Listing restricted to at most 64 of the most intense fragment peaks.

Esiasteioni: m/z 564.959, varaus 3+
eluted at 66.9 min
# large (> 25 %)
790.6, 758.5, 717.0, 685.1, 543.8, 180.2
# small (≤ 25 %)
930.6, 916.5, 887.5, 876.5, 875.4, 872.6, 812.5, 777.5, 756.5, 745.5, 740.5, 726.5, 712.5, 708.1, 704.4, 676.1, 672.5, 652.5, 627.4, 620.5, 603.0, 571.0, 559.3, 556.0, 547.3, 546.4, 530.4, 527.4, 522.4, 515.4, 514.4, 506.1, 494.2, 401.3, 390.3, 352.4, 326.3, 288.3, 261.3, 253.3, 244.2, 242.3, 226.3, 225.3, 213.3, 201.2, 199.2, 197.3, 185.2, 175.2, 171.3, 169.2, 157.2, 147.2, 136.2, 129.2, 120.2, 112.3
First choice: LM(+15.99)EVIREEM(+15.99)ELIR (99%)
Modified residues: oxidation on M2 and oxidation on M9
Share of listed intensity explained: 41%
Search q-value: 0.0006
Precursor neutral mass: 1691.855 Da
Order taken from the database: E8-M9
Identified fragments:
157.2,y1-H2O
175.2,y1
261.3,b2
288.3,y2
390.3,b3
401.3,y3
530.4,y4
546.4,y8²⁺
603.0,y9²⁺
652.5,y10²⁺
708.1,y11-H2O²⁺
717.0,y11²⁺
758.5,b6
790.6,y12²⁺
887.5,b7

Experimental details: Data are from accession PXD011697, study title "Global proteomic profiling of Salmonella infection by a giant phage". The enzyme used for digestion was trypsin. These spectra were measured on Orbitrap Fusion Lumos. Low-resolution MS/MS; allow 0.5 m/z on fragment masses.